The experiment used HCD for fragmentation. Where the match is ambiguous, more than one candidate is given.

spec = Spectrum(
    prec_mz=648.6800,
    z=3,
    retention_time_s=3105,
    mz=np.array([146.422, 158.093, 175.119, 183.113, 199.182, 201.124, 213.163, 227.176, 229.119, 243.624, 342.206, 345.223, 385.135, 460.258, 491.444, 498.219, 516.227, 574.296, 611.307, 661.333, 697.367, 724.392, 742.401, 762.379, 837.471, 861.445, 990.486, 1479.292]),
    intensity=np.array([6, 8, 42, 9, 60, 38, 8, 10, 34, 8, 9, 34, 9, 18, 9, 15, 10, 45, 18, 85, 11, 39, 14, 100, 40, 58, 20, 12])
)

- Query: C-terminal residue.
  That is arginine (R).

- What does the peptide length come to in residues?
  Number of residues: 18.

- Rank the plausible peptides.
  ILGTEDLIVEVTSNDAVR - 0.90

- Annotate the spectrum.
  158.093 → y1-17
175.119 → y1
183.113 → int(VT-18)
199.182 → a2
201.124 → int(VT)
213.163 → int(IV)
227.176 → b2
229.119 → int(DL)
342.206 → int(DLI)
345.223 → y3
460.258 → y4
574.296 → y5
611.307 → b6-18
661.333 → y6
724.392 → b7-18
742.401 → b7
762.379 → y7
837.471 → b8-18
861.445 → y8
990.486 → y9

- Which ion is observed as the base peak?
  m/z 762.379 is labelled y7, which refers to the last 7 residues (TSNDAVR), charge 1+.

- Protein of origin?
  Alpha- and gamma-adaptin-binding protein p34 (AAGAB, Q6PD74), residues 26 to 43.